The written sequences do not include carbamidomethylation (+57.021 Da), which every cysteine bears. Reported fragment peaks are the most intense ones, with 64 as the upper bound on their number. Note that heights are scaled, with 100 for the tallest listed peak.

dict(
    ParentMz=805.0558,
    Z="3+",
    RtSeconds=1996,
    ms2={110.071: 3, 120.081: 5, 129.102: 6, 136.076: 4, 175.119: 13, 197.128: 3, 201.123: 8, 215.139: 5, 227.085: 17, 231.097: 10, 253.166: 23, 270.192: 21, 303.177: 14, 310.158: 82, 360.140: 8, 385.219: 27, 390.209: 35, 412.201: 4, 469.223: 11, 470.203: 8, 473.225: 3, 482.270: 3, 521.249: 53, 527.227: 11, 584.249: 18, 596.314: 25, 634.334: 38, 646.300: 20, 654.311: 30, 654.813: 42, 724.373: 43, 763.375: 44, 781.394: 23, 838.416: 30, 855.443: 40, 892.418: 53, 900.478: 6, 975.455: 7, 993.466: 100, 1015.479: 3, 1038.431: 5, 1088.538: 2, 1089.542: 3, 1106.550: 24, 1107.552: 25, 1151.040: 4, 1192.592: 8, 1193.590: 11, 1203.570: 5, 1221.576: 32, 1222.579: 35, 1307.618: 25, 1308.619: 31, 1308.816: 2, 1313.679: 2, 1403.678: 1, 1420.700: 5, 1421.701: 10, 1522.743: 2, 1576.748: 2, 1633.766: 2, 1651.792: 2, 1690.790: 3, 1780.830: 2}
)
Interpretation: IRDPNQGGK[Biotin]DITEEIMSGAR
ID confidence: highly likely
Modified residues: biotinylation on K9
Calculated mass: 2412.1526 Da
Matched intensity: 80%
Backbone bonds with an ion: 17 of 19
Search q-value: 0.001
Source protein: Eukaryotic translation initiation factor 4 gamma 1 (EIF4G1, Q04637)
Species: Homo sapiens
Neutral mass: 2412.146 Da
Order not shown by the fragments: I1-R2, G18-A19
Explained peaks:
  993.466 y9
  521.249 y5
  892.418 y8
  763.375 y7
  724.373 b6
  654.813 b10^2+ M+1
  634.334 y6
  390.209 y4
  1222.579 y11 M+1
  1221.576 y11
  1308.619 b10 M+1
  654.311 b10^2+
  838.416 b8
  385.219 b3
  596.314 b5
  1107.552 y10 M+1
  1307.618 b10
  1106.550 y10
  253.166 b2-17
  781.394 b7
  270.192 b2
  584.249 internal GGK[Biotin]D
  303.177 y3
  175.119 y1
  527.227 internal GK[Biotin]D
  1193.590 b9 M+1
  469.223 internal GGK[Biotin]
  231.097 internal TE
  470.203 internal K[Biotin]D
  360.140 internal TEE
  1192.592 b9
  975.455 y9-18
  1203.570 y11-18
  1420.700 b11
  215.139 internal IT
  412.201 internal GK[Biotin]
  473.225 internal ITEE
  482.270 b4
  197.128 internal IT-18
  1633.766 b13-17
  1088.538 y10-18
  1403.678 b11-17

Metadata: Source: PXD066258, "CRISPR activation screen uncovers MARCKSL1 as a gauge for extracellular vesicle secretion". The sample was taken from Homo sapiens. Protein cleavage by trypsin. Note that fragmentation was by HCD.